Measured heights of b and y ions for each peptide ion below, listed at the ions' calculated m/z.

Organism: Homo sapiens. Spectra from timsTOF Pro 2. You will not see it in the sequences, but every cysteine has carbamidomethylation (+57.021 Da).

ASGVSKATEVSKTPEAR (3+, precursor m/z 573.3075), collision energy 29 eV
Peak: 246.156, Intensity: 5.6 [y2]
Peak: 444.251, Intensity: 23.1 [y8(2+)]
Peak: 465.748, Intensity: 18.2 [b10(2+)]
Peak: 472.251, Intensity: 54.5 [y4]
Peak: 508.772, Intensity: 10.0 [y9(2+)]
Peak: 509.264, Intensity: 12.4 [b11(2+)]
Peak: 559.296, Intensity: 19.0 [y10(2+)]
Peak: 573.299, Intensity: 23.8 [y5]
Peak: 573.312, Intensity: 100.0 [b12(2+)]
Peak: 594.815, Intensity: 12.9 [y11(2+)]
Peak: 601.330, Intensity: 12.6 [b7]
Peak: 623.836, Intensity: 5.4 [b13(2+)]
Peak: 658.862, Intensity: 2.4 [y12(2+)]
Peak: 701.394, Intensity: 38.7 [y6]
Peak: 702.378, Intensity: 17.3 [b8]
Peak: 736.883, Intensity: 25.0 [b15(2+)]
Peak: 751.912, Intensity: 8.3 [y14(2+)]
Peak: 772.402, Intensity: 5.1 [b16(2+)]
Peak: 780.423, Intensity: 34.3 [y15(2+)]
Peak: 788.426, Intensity: 14.8 [y7]
Peak: 823.939, Intensity: 21.2 [y16(2+)]
Peak: 831.421, Intensity: 21.2 [b9]
Peak: 887.495, Intensity: 16.1 [y8]
Peak: 930.489, Intensity: 14.4 [b10]
Peak: 1016.537, Intensity: 7.8 [y9]
Peak: 1017.521, Intensity: 10.5 [b11]
Peak: 1117.585, Intensity: 9.5 [y10]
Peak: 1246.664, Intensity: 6.6 [b13]

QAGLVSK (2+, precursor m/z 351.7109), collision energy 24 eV
Peak: 234.145, Intensity: 68.8 [y2]
Peak: 333.213, Intensity: 49.3 [y3]
Peak: 370.208, Intensity: 40.0 [b4]
Peak: 446.297, Intensity: 26.5 [y4]
Peak: 503.319, Intensity: 100.0 [y5]
Peak: 556.309, Intensity: 23.3 [b6]
Peak: 574.356, Intensity: 31.2 [y6]

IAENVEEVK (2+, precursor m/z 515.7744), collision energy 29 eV
Peak: 246.181, Intensity: 12.9 [y2]
Peak: 314.171, Intensity: 13.6 [b3]
Peak: 375.224, Intensity: 11.1 [y3]
Peak: 428.214, Intensity: 19.9 [b4]
Peak: 504.266, Intensity: 22.1 [y4]
Peak: 527.282, Intensity: 8.4 [b5]
Peak: 603.335, Intensity: 20.6 [y5]
Peak: 656.325, Intensity: 6.1 [b6]
Peak: 717.378, Intensity: 25.3 [y6]
Peak: 785.368, Intensity: 4.6 [b7]
Peak: 846.420, Intensity: 56.1 [y7]
Peak: 884.436, Intensity: 14.6 [b8]
Peak: 917.457, Intensity: 100.0 [y8]

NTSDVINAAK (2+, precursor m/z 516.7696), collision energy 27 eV
Peak: 216.098, Intensity: 16.2 [b2]
Peak: 289.187, Intensity: 12.2 [y3]
Peak: 403.230, Intensity: 11.3 [y4]
Peak: 418.157, Intensity: 18.4 [b4]
Peak: 516.314, Intensity: 27.1 [y5]
Peak: 517.225, Intensity: 11.9 [b5]
Peak: 615.382, Intensity: 32.5 [y6]
Peak: 730.409, Intensity: 37.9 [y7]
Peak: 815.389, Intensity: 2.1 [b8]
Peak: 817.441, Intensity: 100.0 [y8]
Peak: 886.427, Intensity: 3.8 [b9]
Peak: 918.489, Intensity: 19.5 [y9]

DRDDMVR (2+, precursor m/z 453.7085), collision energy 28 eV
Peak: 272.135, Intensity: 19.2 [b2]
Peak: 274.187, Intensity: 11.5 [y2]
Peak: 387.162, Intensity: 23.0 [b3]
Peak: 405.228, Intensity: 46.0 [y3]
Peak: 502.189, Intensity: 100.0 [b4]
Peak: 520.255, Intensity: 28.5 [y4]
Peak: 633.230, Intensity: 82.4 [b5]
Peak: 635.282, Intensity: 48.3 [y5]
Peak: 732.298, Intensity: 51.7 [b6]

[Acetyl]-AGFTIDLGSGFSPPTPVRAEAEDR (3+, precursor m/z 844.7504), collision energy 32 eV
Peak: 647.304, Intensity: 54.6 [b6]
Peak: 817.409, Intensity: 53.7 [b8]
Peak: 858.421, Intensity: 50.0 [y16(2+)]
Peak: 886.932, Intensity: 70.4 [y17(2+)]
Peak: 1057.529, Intensity: 100.0 [y20(2+)]
Peak: 1108.053, Intensity: 86.1 [y21(2+)]
Peak: 1108.531, Intensity: 39.8 [b11]
Peak: 1143.575, Intensity: 18.5 [y10]
Peak: 1424.713, Intensity: 58.3 [y13]